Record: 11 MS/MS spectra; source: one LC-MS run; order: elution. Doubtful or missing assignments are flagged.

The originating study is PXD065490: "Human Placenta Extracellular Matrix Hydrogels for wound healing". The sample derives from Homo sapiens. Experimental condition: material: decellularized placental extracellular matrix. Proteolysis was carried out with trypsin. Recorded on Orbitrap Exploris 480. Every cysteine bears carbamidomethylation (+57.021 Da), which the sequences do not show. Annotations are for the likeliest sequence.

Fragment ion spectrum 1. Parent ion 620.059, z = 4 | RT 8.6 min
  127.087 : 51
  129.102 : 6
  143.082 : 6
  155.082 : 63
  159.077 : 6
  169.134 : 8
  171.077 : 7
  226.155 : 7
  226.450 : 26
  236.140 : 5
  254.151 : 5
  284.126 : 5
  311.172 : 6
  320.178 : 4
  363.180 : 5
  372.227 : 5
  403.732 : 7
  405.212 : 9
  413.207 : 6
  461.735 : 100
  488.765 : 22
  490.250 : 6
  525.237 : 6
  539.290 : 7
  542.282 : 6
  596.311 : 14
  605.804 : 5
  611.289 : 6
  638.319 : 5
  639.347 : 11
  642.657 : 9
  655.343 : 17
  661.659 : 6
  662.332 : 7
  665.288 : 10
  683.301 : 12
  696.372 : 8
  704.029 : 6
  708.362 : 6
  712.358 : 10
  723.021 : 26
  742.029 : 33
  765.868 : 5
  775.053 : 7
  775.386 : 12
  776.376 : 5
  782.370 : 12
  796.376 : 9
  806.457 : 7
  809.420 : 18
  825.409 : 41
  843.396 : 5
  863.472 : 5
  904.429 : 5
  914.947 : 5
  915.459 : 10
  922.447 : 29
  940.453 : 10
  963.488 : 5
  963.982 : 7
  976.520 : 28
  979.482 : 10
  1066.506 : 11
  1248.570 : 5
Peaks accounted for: nothing assigned
Candidates, best first: no confident match

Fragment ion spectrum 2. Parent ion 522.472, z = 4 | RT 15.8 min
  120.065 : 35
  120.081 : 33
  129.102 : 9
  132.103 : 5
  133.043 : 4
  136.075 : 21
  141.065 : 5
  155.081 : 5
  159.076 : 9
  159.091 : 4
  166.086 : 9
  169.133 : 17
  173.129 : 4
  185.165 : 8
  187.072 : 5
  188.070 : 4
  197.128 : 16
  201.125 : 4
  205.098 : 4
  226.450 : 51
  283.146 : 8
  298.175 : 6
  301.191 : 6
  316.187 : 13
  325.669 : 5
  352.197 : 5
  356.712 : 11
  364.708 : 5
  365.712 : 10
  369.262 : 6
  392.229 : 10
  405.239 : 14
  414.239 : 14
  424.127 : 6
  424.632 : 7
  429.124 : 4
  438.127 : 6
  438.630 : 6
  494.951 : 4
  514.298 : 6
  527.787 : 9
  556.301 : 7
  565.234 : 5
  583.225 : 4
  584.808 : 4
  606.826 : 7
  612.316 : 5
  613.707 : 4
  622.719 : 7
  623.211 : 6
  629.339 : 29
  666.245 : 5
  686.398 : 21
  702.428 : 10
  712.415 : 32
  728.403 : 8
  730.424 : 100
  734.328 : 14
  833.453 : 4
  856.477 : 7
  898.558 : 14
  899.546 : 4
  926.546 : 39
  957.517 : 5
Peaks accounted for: nothing assigned
Candidates, best first: no peptide assigned

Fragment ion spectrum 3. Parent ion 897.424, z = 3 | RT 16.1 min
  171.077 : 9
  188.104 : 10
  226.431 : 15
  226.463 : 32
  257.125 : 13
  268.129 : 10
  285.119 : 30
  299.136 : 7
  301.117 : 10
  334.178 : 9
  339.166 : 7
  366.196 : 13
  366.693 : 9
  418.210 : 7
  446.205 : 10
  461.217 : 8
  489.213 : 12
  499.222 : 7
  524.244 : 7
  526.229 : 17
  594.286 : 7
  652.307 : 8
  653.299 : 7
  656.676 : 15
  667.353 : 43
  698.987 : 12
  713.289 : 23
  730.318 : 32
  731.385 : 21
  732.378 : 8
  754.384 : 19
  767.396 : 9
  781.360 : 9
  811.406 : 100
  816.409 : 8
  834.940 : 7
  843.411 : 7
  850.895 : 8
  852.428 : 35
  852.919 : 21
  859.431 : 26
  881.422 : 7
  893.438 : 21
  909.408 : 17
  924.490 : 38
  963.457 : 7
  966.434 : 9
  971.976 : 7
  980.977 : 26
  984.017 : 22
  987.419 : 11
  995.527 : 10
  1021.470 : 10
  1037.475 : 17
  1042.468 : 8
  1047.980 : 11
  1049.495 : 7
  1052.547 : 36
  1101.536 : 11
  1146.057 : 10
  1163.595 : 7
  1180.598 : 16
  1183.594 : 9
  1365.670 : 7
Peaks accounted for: nothing assigned
Candidates, best first: no reliable match

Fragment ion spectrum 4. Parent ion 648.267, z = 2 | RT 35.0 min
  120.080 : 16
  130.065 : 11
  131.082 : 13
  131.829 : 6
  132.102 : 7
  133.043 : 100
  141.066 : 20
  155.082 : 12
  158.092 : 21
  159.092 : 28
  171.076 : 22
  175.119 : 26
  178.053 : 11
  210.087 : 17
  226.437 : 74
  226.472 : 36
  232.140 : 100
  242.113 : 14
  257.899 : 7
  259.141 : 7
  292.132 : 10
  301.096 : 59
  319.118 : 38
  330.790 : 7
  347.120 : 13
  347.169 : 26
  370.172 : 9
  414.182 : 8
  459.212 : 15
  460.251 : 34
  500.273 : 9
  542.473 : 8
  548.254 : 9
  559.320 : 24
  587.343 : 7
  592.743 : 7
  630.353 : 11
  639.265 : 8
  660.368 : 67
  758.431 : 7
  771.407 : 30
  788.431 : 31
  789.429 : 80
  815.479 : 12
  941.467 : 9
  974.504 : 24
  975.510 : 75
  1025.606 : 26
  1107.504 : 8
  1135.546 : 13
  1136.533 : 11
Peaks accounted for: nothing assigned
Candidates, best first: none found
Several fragments fit a peptide of similar m/z: GTCWQTVIDGR, 2+, precursor 646.81. Ions: y1+ 175.119, y2+ 232.140, y3+ 347.169, y4+ 460.251, y5+ 559.320, y6+ 660.368, y7+ 788.431, y8+ 974.504

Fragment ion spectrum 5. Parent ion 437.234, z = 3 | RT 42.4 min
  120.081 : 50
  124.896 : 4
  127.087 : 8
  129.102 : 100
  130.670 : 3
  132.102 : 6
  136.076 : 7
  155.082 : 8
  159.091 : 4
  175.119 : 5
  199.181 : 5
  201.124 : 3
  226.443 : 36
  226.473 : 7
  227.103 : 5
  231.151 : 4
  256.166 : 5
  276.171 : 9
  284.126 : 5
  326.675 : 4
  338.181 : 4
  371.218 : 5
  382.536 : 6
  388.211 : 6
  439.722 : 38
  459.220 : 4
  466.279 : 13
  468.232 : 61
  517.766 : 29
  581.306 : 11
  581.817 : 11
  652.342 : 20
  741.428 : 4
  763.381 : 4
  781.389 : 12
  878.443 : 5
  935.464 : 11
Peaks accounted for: nothing assigned
Candidates, best first: unassigned

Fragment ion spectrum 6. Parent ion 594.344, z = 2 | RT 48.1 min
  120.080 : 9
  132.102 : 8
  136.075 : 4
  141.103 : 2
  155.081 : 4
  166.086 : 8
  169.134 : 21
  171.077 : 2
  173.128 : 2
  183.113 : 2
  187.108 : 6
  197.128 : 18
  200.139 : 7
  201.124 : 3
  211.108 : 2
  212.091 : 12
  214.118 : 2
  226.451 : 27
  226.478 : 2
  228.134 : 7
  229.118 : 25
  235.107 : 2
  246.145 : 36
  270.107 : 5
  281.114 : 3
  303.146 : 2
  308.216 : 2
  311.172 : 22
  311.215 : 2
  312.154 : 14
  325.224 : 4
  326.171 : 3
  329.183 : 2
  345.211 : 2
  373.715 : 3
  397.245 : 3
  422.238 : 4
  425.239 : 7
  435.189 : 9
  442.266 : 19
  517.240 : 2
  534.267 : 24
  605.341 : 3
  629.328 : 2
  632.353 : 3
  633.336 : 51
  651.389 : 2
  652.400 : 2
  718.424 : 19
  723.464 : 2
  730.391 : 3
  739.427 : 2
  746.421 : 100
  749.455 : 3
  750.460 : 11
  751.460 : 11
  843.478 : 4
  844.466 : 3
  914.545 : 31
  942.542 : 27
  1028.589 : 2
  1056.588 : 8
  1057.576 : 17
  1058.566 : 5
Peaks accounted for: nothing assigned
Candidates, best first: none found

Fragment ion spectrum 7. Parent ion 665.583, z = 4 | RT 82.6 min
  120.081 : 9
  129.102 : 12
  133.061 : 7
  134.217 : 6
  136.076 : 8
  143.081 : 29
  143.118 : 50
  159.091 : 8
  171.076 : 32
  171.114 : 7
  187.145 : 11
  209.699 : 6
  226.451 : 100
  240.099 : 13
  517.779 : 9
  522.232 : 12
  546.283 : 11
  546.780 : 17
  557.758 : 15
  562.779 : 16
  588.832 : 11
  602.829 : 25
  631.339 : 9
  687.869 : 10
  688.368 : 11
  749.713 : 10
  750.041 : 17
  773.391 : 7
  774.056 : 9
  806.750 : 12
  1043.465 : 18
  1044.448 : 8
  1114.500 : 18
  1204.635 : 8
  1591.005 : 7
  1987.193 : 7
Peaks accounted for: nothing assigned
Candidates, best first: unassigned

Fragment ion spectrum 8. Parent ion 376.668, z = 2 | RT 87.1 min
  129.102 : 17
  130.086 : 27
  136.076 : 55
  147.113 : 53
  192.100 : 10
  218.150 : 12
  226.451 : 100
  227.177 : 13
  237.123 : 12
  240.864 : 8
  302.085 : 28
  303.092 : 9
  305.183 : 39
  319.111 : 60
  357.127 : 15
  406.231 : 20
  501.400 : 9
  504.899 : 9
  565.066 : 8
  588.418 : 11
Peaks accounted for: nothing assigned
Candidates, best first: unknown

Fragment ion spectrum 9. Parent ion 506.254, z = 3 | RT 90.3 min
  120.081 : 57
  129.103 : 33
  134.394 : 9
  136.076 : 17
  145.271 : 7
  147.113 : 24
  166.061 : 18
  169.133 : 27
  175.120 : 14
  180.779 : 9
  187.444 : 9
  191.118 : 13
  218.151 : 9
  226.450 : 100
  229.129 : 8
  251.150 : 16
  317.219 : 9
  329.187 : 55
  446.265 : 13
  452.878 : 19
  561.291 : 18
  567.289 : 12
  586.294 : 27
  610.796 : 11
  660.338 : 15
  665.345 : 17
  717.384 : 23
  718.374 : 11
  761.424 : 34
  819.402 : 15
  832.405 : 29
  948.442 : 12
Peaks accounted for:
147.113: y1+ +K
218.151: y2+ +A
317.219: y3+ +V
446.265: y4+ +E
561.291: y5+ +D
717.384: y7+ +GV
832.405: y8+ +D
229.129: b4++
586.294: b5+ +E
129.103: y1-H2O+
Candidates, best first:
1. RKGDEVDGVDEVAK (0.90)

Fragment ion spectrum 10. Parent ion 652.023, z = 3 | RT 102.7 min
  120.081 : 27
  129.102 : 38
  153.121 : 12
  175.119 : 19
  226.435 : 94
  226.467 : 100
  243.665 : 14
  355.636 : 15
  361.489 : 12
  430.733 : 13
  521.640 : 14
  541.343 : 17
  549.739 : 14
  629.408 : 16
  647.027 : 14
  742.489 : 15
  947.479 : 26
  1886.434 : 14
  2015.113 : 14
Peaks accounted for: nothing assigned
Candidates, best first: none found

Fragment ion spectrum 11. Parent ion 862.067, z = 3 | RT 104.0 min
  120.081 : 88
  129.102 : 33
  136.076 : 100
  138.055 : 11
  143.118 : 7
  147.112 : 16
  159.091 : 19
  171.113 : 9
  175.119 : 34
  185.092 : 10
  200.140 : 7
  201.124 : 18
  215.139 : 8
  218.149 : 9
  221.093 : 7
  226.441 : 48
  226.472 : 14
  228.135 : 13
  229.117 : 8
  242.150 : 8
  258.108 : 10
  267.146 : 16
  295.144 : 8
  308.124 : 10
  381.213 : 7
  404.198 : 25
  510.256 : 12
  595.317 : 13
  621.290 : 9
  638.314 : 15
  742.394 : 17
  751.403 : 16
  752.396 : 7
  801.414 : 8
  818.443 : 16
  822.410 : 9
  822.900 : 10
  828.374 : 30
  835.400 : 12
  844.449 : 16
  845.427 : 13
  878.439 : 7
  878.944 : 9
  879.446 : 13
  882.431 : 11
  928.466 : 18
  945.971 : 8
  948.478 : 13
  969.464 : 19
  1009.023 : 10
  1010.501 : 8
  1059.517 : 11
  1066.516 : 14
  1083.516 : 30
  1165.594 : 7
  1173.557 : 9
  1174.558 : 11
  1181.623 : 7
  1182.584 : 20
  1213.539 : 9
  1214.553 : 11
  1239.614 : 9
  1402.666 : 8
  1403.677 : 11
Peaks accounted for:
175.119: y1+ +R
595.317: y5+
742.394: y6+ +F
928.466: y7+ +W
1059.517: y8+ +M
1173.557: y9+ +N
822.900: y13++
945.971: y15++ +FV
1010.501: y16++ +E
221.093: b2+ +YG
308.124: b3+ +S
120.081: immonium F
136.076: immonium Y
159.091: immonium W
1174.558: y9+ isotope
Candidates, best first:
1. YGSEQEFVDDLKNMWFGLYSR (0.99)